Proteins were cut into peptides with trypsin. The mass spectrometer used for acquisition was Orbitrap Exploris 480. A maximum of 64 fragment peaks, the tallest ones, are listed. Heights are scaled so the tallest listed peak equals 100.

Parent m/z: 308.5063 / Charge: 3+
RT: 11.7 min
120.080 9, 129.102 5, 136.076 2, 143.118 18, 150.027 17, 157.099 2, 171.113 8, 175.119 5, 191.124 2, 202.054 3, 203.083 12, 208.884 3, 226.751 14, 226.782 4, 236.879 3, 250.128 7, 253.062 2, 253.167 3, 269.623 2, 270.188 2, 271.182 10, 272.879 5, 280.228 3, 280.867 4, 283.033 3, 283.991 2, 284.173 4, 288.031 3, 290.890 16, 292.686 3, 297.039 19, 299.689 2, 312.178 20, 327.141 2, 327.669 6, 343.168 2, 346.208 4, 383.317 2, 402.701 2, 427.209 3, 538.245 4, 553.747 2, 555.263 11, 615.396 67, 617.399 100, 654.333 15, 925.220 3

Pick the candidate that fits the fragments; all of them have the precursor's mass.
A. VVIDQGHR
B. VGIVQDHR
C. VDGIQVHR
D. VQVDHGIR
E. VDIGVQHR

Choice B (VGIVQDHR). Looking at matched b and y ions, we get 2 for A, 7 for B, 2 for C, 1 for D and 2 for E.

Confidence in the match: firm
Explained peaks: {"a2": 129.102, "b2": 157.099, "y1": 175.119, "y4-NH3++": 269.623, "y2": 312.178, "y5++": 327.669, "y3": 427.209, "y4": 555.263, "y5": 654.333}